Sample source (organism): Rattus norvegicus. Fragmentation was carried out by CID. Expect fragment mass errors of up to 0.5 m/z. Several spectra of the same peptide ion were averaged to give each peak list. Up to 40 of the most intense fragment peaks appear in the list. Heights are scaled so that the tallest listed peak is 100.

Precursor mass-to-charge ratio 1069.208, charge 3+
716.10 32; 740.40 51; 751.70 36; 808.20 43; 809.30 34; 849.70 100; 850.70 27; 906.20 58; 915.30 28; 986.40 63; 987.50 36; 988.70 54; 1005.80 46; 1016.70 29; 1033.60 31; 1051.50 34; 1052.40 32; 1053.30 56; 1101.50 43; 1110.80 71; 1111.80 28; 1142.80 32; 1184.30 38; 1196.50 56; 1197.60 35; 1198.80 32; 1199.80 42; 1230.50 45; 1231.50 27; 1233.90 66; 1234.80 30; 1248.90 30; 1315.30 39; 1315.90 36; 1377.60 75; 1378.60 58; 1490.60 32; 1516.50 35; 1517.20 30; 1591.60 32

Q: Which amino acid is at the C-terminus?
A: Arginine, written R.

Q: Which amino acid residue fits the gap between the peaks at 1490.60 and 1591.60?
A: The interval measures 101.00 and matches threonine (T), residue mass 101.05.

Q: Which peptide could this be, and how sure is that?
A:
* Q[-17.0265]VIASDLVLHHPHALTLFEDFVYWTDR (almost certain, 99%)

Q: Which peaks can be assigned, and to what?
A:
716.10  b13++
740.40  y5
751.70  b14++
808.20  b15++
915.30  b17++
986.40  y7
987.50  y7 M+1
988.70  b18++
1005.80  y16++
1053.30  b19++
1101.50  y8
1110.80  b20++
1142.80  y18++
1184.30  b21++
1230.50  y9
1231.50  y9 M+1
1233.90  b22++
1248.90  y20++
1315.30  b23++
1377.60  y10
1378.60  y10 M+1
1490.60  y11
1516.50  b26++
1591.60  y12

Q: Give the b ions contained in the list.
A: b13, b14, b15, b17, b18, b19, b20, b21, b22, b23 and b26.

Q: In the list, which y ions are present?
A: y5, y7, y8, y9, y10, y11, y12, y16, y18 and y20.

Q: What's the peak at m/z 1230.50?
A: The ion at m/z 1230.50 is y9, corresponding to the last 9 residues (EDFVYWTDR), charge 1+.

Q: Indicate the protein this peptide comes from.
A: Low-density lipoprotein receptor-related protein 2 (Lrp2, P98158), residues 1635 to 1661.